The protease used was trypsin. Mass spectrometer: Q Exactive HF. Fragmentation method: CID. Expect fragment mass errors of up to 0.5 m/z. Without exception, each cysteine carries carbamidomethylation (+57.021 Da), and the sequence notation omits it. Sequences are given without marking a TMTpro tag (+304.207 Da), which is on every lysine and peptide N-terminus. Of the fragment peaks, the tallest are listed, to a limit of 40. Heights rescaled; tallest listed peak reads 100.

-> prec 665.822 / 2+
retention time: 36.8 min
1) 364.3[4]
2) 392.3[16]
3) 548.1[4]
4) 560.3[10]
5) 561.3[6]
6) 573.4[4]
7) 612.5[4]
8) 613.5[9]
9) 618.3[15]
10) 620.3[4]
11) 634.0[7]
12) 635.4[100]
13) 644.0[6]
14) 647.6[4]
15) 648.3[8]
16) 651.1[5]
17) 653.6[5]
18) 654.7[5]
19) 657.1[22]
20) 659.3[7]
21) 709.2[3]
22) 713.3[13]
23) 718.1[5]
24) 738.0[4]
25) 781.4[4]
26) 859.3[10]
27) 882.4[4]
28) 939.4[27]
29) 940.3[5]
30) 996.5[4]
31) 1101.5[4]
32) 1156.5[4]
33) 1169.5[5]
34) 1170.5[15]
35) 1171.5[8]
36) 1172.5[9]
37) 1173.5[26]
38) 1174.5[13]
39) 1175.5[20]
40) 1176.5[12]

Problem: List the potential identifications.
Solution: SPEYTNCR [very high, 99%]

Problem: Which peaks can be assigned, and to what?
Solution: {"y5": 713.3, "y7": 939.4, "b1": 392.3, "b3": 618.3, "b4": 781.4, "b5": 882.4, "b6": 996.5, "b7": 1156.5, "a1": 364.3, "precursor-H2O++": 657.1, "y7 iso1": 940.3}